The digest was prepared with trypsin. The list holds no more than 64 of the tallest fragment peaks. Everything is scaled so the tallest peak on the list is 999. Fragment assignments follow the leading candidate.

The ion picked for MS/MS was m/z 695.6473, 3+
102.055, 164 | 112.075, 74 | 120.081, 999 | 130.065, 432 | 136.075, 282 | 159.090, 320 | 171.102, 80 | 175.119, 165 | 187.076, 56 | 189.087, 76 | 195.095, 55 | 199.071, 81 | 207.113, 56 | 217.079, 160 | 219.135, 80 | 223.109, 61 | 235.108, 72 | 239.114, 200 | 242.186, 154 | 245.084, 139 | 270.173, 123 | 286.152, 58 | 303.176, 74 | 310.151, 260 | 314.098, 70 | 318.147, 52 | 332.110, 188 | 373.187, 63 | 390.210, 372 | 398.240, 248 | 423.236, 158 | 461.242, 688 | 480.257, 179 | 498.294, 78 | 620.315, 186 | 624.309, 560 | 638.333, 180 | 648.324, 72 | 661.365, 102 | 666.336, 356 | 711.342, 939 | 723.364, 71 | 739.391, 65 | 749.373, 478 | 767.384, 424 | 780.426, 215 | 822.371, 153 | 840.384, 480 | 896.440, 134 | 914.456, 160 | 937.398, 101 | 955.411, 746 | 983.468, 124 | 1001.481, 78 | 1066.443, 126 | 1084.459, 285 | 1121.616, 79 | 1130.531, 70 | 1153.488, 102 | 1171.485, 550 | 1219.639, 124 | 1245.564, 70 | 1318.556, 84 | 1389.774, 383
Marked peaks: {"102.055": "immonium E", "120.081": "immonium F", "136.075": "immonium Y", "159.090": "immonium W", "175.119": "y(1)", "207.113": "internal FS-CO", "235.108": "internal FS", "239.114": "b(2)", "286.152": "y(2)-NH3", "303.176": "y(2)", "310.151": "b(3)", "314.098": "internal SED-H2O", "332.110": "internal SED", "373.187": "y(3)-NH3", "390.210": "y(3)", "423.236": "b(4)", "461.242": "y(4)", "480.257": "b(5)", "624.309": "y(5)", "648.324": "b(6)-H2O", "666.336": "b(6)", "711.342": "y(6)", "739.391": "a(7)", "749.373": "b(7)-H2O", "767.384": "b(7)", "822.371": "y(7)-H2O", "840.384": "y(7)", "896.440": "b(8)-H2O", "914.456": "b(8)", "937.398": "y(8)-H2O", "955.411": "y(8)", "983.468": "b(9)-H2O", "1001.481": "b(9)", "1066.443": "y(9)-H2O", "1084.459": "y(9)", "1130.531": "b(10)", "1171.485": "y(10)", "1245.564": "b(11)", "1318.556": "y(11)"}
Ranked matches:
* THALGWTFSEDESYASQR (prob. 99%)
Formula: C91H129N25O32
Calculated mass: 2083.9235 Da
Mass error: -1.7 ppm
Intensity explained: 75%
Bond coverage: 16 of 17
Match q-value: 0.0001
Measured neutral mass: 2083.920 Da
Residues the ladder does not order: T1-H2